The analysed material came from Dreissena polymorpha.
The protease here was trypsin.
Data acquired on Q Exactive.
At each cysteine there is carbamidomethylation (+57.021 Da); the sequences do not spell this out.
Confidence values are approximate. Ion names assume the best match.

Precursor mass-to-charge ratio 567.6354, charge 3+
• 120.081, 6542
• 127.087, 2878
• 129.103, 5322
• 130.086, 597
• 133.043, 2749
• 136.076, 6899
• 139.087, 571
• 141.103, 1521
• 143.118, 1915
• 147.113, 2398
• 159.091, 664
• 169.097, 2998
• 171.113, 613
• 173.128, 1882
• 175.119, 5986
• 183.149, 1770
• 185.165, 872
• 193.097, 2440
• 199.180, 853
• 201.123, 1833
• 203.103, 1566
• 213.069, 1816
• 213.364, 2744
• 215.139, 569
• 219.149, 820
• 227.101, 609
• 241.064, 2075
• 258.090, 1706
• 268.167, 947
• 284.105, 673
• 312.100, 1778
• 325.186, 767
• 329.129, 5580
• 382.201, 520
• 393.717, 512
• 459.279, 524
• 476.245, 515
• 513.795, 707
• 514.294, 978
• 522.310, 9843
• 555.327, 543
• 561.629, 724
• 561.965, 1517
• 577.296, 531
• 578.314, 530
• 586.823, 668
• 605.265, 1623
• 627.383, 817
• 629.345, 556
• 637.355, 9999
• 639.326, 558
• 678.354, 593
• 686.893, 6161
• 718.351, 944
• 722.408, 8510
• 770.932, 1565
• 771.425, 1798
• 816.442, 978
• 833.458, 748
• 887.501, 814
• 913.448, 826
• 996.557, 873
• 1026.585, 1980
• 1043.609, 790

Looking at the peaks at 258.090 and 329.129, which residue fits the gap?
That is a gap of 71.039, so it matches alanine (A) (residue mass 71.037).

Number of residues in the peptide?
Residue count: 15.

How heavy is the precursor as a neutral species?
Evaluating 3 × (m/z − 1.00728) gives 1699.884 Da.

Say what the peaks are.
  175.12 y1 +R
  459.28 y4 +AGR
  1043.61 y9
  522.31 y9++
  586.82 y10++ +E
  637.36 y11++ +T
  686.89 y12++ +V
  722.41 y13++ +A
  770.93 y14++ +P
  514.29 y14+++
  258.09 b2 +CP
  329.13 b3 +A
  555.33 y5-NH3
  816.44 y7-NH3
  1026.59 y9-NH3
  513.80 y9-NH3++
  578.31 y10-NH3++
  133.04 a1
  561.63 p-H2O+++
  561.97 p-NH3+++
  141.10 internal PA-CO
  143.12 internal AV-CO
  169.10 internal PA
  171.11 internal AV
  173.13 internal VT-CO
  201.12 internal VT
  227.10 internal EP
  268.17 internal PAV
  325.19 internal PLN
  120.08 immonium F

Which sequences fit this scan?
CPAVTEPLNFLAGRR
Reliability: 0.99